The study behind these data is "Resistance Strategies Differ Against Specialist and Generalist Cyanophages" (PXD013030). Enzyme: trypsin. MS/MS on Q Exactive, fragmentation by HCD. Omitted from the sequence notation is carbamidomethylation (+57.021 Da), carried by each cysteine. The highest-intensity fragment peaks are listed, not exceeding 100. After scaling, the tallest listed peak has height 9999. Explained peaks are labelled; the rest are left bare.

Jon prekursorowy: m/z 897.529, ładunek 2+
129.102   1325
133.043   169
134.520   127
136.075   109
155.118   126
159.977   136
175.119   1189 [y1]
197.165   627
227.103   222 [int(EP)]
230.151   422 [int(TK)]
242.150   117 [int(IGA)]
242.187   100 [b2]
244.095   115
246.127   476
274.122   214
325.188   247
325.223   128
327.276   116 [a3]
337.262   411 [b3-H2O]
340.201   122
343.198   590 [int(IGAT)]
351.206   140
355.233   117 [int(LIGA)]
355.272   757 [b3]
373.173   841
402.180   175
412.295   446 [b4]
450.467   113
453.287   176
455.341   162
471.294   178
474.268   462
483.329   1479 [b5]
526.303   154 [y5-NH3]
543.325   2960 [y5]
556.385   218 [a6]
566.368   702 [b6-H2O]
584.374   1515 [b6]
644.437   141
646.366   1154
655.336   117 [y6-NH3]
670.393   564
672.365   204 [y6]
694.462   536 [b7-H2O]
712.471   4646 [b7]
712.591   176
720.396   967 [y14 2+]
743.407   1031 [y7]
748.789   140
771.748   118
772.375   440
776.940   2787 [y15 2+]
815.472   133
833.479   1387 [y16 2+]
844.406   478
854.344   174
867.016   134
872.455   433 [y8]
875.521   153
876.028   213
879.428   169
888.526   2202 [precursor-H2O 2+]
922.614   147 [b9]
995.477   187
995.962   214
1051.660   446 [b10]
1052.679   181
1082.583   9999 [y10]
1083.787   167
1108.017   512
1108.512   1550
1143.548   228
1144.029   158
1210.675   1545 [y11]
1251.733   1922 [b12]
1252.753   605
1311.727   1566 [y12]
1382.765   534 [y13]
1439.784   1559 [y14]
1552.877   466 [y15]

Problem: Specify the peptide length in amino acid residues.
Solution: Number of residues: 17.

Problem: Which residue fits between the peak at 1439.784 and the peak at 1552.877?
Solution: The residue matching the gap of 113.093 is leucine or isoleucine (L/I), residue mass 113.084.

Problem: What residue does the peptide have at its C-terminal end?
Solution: Arginine, symbol R.

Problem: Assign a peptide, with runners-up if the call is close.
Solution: KLIGATKPLEAEPGTIR (confident, 99%)

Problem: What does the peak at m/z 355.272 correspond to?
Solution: m/z 355.272 is identified as b3, representing the first 3 residues (KLI), charge 1+.

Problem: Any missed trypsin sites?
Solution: Yes, 1: after K1.